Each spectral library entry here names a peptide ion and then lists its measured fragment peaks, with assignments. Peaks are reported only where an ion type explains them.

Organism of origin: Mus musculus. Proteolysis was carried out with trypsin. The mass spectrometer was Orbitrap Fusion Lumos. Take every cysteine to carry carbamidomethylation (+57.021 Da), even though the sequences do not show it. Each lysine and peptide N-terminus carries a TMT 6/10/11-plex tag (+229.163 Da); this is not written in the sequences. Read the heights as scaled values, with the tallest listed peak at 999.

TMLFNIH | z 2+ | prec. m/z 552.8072
110.071 364 imm(H)
120.080 153 imm(F)
156.076 999 y1
230.170 131 whole tag
251.150 22 y2-H2O
262.118 43 int(FN)
269.160 54 y2
303.222 44 a1
331.217 161 b1
434.261 49 a2
462.258 407 b2
544.294 45 prec-NH3++
547.347 157 a3
575.342 708 b3
694.416 107 a4
722.411 548 b4
808.459 224 a5
836.454 838 b5
921.542 59 a6
949.537 43 b6
Match confidence: good

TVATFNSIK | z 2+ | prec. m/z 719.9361
120.080 38 imm(F)
230.169 999 whole tag
262.117 74 int(FN)
303.222 192 a1
331.217 552 b1
376.275 615 y1
402.290 106 a2
430.285 343 b2
473.327 81 a3
489.359 146 y2
501.323 384 b3
574.375 48 a4
576.391 206 y3
584.359 103 b4-H2O
602.370 321 b4
690.433 235 y4
749.439 132 b5
837.502 191 y5
863.481 240 b6
938.550 261 y6
950.514 204 b7
1009.587 289 y7
1063.599 62 b8
1108.652 160 y8
Match confidence: firm